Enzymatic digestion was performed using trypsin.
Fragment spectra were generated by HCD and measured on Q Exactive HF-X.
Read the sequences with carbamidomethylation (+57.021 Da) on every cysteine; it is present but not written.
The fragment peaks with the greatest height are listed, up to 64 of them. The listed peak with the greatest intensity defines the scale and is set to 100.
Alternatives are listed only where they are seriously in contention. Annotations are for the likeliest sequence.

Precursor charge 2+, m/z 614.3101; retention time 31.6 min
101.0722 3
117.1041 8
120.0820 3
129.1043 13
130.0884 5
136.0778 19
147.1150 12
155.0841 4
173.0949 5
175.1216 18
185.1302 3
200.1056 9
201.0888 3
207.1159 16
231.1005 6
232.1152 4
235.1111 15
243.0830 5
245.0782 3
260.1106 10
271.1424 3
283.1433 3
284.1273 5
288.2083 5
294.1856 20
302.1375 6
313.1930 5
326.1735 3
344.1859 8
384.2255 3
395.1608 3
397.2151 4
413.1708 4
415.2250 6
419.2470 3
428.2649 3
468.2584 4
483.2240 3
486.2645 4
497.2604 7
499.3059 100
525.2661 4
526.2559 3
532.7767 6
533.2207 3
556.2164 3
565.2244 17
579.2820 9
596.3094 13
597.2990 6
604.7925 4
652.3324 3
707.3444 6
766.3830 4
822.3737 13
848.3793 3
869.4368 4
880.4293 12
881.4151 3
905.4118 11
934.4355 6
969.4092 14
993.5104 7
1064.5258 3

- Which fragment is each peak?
  147.1150  y1
294.1856  y2
652.3324  y5
766.3830  y6
880.4293  y7
993.5104  y8
497.2604  y8^2
532.7767  y9^2
235.1111  b2
934.4355  b8
129.1043  y1-H2O
130.0884  y1-NH3
344.1859  b6-NH3^2
207.1159  a2
120.0820  F immonium
136.0778  Y immonium

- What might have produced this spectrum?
  1. YAINNKDDFK 90%
Likely co-fragmented peptide: VCM[+15.9949]DQCMIR (2+, m/z 614.76): y1 175.1216, b2 260.1106, y2 288.2083, y3 419.2470, y4 579.2820, y5 707.3444, y6 822.3737, y7 969.4092